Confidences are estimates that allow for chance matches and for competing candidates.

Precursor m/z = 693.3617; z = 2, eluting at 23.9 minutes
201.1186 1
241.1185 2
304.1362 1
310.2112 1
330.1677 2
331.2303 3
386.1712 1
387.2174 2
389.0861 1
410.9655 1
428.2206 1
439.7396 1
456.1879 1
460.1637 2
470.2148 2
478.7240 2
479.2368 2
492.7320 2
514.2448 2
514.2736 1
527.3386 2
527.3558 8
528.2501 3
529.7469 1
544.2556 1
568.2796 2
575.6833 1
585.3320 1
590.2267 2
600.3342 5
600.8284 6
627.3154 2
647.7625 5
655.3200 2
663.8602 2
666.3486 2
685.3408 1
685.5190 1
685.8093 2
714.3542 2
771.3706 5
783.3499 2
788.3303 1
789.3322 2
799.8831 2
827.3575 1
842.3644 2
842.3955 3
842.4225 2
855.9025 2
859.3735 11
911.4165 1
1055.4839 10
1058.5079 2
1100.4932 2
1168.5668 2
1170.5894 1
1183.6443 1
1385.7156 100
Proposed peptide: ADWTNRDPVIAK
Certainty: 90%
Other possibilities: none
Formula: C61H96N18O19; Precursor mass error: -0.8 ppm; Precursor neutral mass: 1384.709 Da
Explained peaks:
* 331.2303 = y3
* 456.1879 = b4-H2O
* 478.7240 = b8++
* 527.3558 = y5
* 528.2501 = b9++
* 600.3342 = y10++
* 859.3735 = b7
* 1055.4839 = b9
* 1168.5668 = b10
* 1385.7156 = precursor
Another precursor seems to contribute: SLEDVAGEAGANPR (2+), giving b3 330.1677, y5 514.2736, y7 714.3542, y8 771.3706

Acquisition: Sample species: Caulobacter vibrioides NA1000. Proteins were cut into peptides with trypsin. Spectrometer: timsTOF Pro.